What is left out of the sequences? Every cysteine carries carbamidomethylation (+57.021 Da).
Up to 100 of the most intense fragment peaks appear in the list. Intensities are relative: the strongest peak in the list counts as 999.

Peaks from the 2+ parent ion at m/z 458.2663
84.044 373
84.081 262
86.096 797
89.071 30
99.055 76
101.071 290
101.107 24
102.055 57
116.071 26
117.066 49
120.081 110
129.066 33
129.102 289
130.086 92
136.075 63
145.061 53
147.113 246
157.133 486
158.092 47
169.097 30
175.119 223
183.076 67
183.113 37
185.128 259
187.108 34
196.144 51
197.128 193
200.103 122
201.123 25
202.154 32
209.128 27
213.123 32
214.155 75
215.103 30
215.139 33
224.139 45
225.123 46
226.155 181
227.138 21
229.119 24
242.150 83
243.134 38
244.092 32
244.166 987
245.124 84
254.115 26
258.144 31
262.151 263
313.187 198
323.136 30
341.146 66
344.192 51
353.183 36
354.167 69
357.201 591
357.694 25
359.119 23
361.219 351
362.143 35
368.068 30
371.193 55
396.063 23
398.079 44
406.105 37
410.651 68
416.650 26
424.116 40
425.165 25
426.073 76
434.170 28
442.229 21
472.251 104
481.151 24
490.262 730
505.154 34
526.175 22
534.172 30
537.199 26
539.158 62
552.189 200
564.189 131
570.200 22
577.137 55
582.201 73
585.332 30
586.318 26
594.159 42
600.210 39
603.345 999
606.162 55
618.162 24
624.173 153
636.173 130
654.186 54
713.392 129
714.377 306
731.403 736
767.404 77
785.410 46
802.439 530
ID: LAQLEVSR
Chance of being right: 99%
Other contenders: none in contention
Mods: none
Formula: C39H70N12O13
Monoisotopic mass: 914.5185 Da
Precursor mass error: -0.5 ppm
Intensity explained: 62%
Cleavages seen: 7 of 7
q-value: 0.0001
Protein match: (S)-ureidoglycine aminohydrolase cupin domain-containing protein (KIW84_064325, A0A9D4W9W9)
Protein's organism: Pisum sativum
Ion assignments: 84.044 is Imm-E-H2O, 86.096 is Imm-L/I, 101.071 is Imm-Q, 102.055 is Imm-E, 157.133 is a2, 158.092 is y1-NH3, 169.097 is internal VS-H2O, 175.119 is y1, 185.128 is b2, 187.108 is internal VS, 200.103 is internal AQ, 201.123 is internal EV-CO, 214.155 is internal QL-CO, 215.139 is internal LE-CO, 225.123 is internal LE-H2O, 229.119 is internal EV, 242.150 is internal QL, 243.134 is internal LE, 245.124 is y2-NH3, 262.151 is y2, 313.187 is b3, 344.192 is y3-NH3, 353.183 is internal QLE-H2O, 357.201 is y6-H2O++, 357.694 is y6-NH3++, 361.219 is y3, 371.193 is internal QLE, 442.229 is internal AQLE, 472.251 is y4-H2O, 490.262 is y4, 585.332 is y5-H2O, 586.318 is y5-NH3, 603.345 is y5, 713.392 is y6-H2O, 714.377 is y6-NH3, 731.403 is y6, 785.410 is y7-NH3, 802.439 is y7

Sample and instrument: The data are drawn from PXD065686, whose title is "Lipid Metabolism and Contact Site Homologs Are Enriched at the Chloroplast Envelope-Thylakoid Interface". This one is from Lathyrus oleraceus. The sample: material: chloroplast membrane fraction; extract: sucrose gradient membrane fraction, in-gel tryptic digest. Proteolytic enzyme: trypsin. Acquisition was done on Orbitrap Eclipse.